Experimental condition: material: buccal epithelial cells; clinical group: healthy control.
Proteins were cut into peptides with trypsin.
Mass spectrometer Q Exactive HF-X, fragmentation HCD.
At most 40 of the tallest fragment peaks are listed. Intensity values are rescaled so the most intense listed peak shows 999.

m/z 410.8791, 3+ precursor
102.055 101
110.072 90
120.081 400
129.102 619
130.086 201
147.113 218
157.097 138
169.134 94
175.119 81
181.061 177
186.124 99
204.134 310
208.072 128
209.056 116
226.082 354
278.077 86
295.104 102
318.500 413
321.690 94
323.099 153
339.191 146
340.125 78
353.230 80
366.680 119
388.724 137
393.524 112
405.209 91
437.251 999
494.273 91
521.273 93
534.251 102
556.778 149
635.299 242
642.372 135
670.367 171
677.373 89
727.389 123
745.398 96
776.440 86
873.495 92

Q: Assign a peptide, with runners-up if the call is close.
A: ENNPVRGPYGK
Confidence: confident
Not ruled out: n/a

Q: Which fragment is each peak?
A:
y1 147.113
y2 204.134
y5 521.273
y6 677.373
y6 2+ 339.191
y7 776.440
y7 2+ 388.724
y8 873.495
y8 2+ 437.251
y9 2+ 494.273
y1-H2O 129.102
y1-NH3 130.086
y2-H2O 186.124
b2-H2O 226.082
b3-H2O 340.125
b10-NH3 2+ 534.251
a1 102.055
int(PVR) 353.230
int(PVRGPY) 670.367